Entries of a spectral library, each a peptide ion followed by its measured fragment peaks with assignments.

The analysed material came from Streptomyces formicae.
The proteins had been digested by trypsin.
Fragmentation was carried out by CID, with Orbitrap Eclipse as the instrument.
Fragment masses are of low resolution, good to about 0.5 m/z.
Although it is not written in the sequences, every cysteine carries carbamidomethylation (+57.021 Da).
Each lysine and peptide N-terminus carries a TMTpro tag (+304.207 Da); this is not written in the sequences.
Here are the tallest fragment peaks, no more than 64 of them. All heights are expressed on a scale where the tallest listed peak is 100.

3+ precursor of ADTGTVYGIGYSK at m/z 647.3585
376.18 [9] b1
416.23 [4] b6-H2O++
425.18 [5] b6++
436.32 [3] y5++
447.24 [7]
450.30 [3]
451.31 [75] y1
452.24 [10] y1 13C
455.68 [3]
464.75 [11] y6++
465.21 [5]
502.32 [8]
506.74 [10] b7++
507.28 [2]
518.32 [14]
526.28 [5] b8-H2O++
535.32 [39] b8++
535.86 [16]
537.31 [4]
538.32 [91] y2
539.35 [9] y2 13C
546.23 [11] y7++
546.77 [3]
577.79 [3]
582.76 [4] b9-H2O++
591.28 [3]
591.79 [89] b9++
592.29 [34] b3
611.37 [4] b10-H2O++
611.85 [3]
619.47 [18]
620.02 [6]
620.35 [100] b10++
620.87 [43]
629.31 [2]
635.48 [12]
683.41 [3] y3-H2O
700.46 [2]
701.33 [34] y3
701.82 [65] b11++
702.37 [57]
716.83 [2]
731.42 [3]
736.71 [5]
740.39 [5] y4-H2O
744.89 [4]
745.40 [74] b12++
745.90 [42]
746.56 [6]
758.42 [54] y4
759.38 [14] y4 13C
760.82 [3]
761.56 [2]
849.48 [14] b6
850.42 [4] b6 13C
892.39 [3]
892.97 [5]
893.40 [3]
928.52 [4] y6
1012.52 [12] b7
1013.53 [5] b7 13C
1069.56 [20] b8
1070.47 [7] b8 13C
1239.67 [4] b10
Assignment confidence: secure

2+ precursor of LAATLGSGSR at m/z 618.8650
305.19 [11]
378.83 [6]
390.30 [12] a1
418.37 [50] b1
438.34 [6]
451.25 [10]
456.16 [7]
489.31 [20] b2
509.88 [9]
559.43 [7] y6-NH3
560.43 [15] b3
566.36 [8]
569.27 [12]
569.61 [21]
570.06 [45]
573.30 [8]
576.27 [8] y6
577.62 [8]
578.43 [89]
582.42 [7]
583.75 [91]
591.28 [12]
592.37 [12]
592.89 [13]
594.78 [19]
596.81 [17]
597.25 [27]
597.84 [35]
600.99 [24]
601.50 [14]
605.62 [10]
606.69 [7]
607.26 [6]
608.27 [8]
609.98 [98] precursor-H2O++
646.02 [7]
661.34 [10] b4
677.37 [12] y7
702.30 [6]
748.41 [22] y8
756.37 [6] b5-H2O
764.42 [8]
774.52 [20] b5
819.46 [77] y9
820.37 [7] y9 13C
831.52 [10] b6
847.46 [8]
850.42 [6]
918.54 [15] b7
932.51 [8]
975.56 [7] b8
1005.61 [7]
1007.65 [17]
1062.53 [19] b9
1063.57 [7] b9 13C
1075.59 [26]
1076.60 [90]
1077.55 [32]
1078.61 [39]
1079.62 [100]
1080.66 [86]
1081.66 [94]
1082.63 [48]
1108.59 [8]
Assignment confidence: secure